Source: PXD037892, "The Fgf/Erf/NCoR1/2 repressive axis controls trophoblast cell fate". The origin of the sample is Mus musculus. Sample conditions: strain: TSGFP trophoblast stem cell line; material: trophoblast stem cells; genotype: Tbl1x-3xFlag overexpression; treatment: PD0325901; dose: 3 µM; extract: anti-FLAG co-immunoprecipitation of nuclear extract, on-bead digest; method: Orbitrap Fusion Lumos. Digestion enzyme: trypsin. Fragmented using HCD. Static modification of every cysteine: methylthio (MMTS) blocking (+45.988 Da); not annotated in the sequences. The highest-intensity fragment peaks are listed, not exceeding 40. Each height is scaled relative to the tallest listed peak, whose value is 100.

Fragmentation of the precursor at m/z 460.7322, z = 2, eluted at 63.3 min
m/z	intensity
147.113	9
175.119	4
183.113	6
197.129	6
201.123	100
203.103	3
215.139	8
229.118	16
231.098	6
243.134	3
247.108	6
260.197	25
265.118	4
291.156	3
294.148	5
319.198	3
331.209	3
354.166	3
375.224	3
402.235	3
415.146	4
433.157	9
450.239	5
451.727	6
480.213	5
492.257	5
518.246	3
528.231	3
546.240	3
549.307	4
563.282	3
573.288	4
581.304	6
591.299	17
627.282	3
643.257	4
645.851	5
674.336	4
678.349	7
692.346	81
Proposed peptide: DLTESDLK, probability 98%
Precursor mass error: +0.0 ppm; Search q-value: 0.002; Source protein: Probable helicase senataxin (Setx, A2AKX3); Location: 1181-1188; Organism: Mus musculus; Residues whose order the peaks leave open: D1-L2, E4-S5
Interpreted peaks: 147.11 [y1], 260.20 [y2], 375.22 [y3], 591.30 [y5], 692.35 [y6], 229.12 [b2], 546.24 [b5], 573.29 [y5-H2O], 674.34 [y6-H2O], 528.23 [b5-H2O], 643.26 [b6-H2O], 201.12 [a2], 518.25 [a5], 451.73 [parent-H2O 2+], 197.13 [LT-H2O internal], 203.10 [TE-CO internal], 215.14 [LT internal], 231.10 [TE internal], 433.16 [TESD internal]